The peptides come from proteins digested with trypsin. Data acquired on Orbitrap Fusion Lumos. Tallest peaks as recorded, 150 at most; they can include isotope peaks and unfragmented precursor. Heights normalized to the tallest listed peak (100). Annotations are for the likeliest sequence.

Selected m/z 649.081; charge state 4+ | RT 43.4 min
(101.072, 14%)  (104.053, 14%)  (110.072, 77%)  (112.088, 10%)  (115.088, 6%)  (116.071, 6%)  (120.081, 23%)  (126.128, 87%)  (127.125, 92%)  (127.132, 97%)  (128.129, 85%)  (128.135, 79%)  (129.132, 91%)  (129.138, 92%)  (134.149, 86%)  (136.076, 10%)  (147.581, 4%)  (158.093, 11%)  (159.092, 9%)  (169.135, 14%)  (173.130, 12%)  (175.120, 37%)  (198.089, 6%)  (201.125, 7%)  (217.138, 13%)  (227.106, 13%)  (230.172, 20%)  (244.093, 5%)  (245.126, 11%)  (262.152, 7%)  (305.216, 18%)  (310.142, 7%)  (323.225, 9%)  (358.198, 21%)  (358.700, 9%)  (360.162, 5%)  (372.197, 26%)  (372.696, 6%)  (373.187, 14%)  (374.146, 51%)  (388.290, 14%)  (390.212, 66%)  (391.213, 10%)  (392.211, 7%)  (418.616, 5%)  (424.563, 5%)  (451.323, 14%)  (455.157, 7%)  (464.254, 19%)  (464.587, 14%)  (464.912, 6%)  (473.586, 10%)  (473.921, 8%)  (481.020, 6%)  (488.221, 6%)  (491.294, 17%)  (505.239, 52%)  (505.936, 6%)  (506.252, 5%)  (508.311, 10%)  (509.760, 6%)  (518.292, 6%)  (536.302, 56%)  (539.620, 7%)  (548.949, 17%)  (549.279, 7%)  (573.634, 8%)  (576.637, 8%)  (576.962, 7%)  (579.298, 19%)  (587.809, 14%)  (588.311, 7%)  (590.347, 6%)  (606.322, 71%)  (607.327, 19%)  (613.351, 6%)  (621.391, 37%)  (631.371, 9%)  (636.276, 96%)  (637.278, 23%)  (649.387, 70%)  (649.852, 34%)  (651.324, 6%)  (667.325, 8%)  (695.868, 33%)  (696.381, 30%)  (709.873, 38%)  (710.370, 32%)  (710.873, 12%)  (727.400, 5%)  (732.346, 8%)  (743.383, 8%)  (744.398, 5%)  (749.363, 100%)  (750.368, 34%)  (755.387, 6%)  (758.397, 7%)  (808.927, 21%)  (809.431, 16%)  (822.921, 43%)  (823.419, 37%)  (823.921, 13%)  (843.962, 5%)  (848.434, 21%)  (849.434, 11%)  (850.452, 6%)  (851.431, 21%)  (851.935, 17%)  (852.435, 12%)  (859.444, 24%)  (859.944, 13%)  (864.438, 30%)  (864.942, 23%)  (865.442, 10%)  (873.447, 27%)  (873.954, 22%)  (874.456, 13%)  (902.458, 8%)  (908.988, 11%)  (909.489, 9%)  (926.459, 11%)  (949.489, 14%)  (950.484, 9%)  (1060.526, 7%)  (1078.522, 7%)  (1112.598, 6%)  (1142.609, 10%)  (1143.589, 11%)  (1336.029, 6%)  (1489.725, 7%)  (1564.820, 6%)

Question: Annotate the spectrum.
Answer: 175.120 (y1) | 262.152 (y2) | 390.212 (y3) | 505.239 (y4) | 636.276 (y5) | 749.363 (y6) | 848.434 (y7) | 949.489 (y8) | 1078.522 (y9) | 491.294 (b1) | 606.322 (b2) | 743.383 (b3) | 372.197 (b3(2+)) | 509.760 (b5(2+)) | 587.809 (b6(2+)) | 392.211 (b6(3+)) | 424.563 (b7(3+)) | 709.873 (b8(2+)) | 473.586 (b8(3+)) | 758.397 (b9(2+)) | 505.936 (b9(3+)) | 822.921 (b10(2+)) | 548.949 (b10(3+)) | 873.447 (b11(2+)) | 158.093 (y1-17) | 245.126 (y2-17) | 373.187 (y3-17) | 732.346 (y6-17) | 1060.526 (y9-18) | 579.298 (b6-17(2+)) | 864.438 (b11-18(2+)) | 173.130 (int(TV-28)) | 201.125 (int(TV)) | 227.106 (int(PE)) | 244.093 (int(DQ)) | 360.162 (int(LMD)) | 488.221 (int(LMDQ)) | 101.072 (imm Q) | 104.053 (imm M) | 110.072 (imm H) | 112.088 (imm R-17) | 120.081 (imm F) | 159.092 (imm W) | 305.216 (intact tag) | 126.128 (reporter ion) | 127.125 (reporter ion) | 127.132 (reporter ion) | 128.129 (reporter ion) | 128.135 (reporter ion) | 129.132 (reporter ion) | 129.138 (reporter ion) | 134.149 (reporter ion) | 372.696 (b3(2+) iso1) | 391.213 (y3 iso1) | 473.921 (b8(3+) iso1) | 549.279 (b10(3+) iso1) | 588.311 (b6(2+) iso1) | 607.327 (b2 iso1) | 637.278 (y5 iso1) | 710.370 (b8(2+) iso1) | 710.873 (b8(2+) iso2) | 750.368 (y6 iso1) | 823.419 (b10(2+) iso1) | 823.921 (b10(2+) iso2) | 849.434 (y7 iso1) | 864.942 (b11-18(2+) iso1) | 865.442 (b11-18(2+) iso2) | 873.954 (b11(2+) iso1) | 874.456 (b11(2+) iso2) | 950.484 (y8 iso1)

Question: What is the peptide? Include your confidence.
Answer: (tmtpro)-WDHFQRPFPETVLMDQSR
Probability correct: 99%
Other possibilities: n/a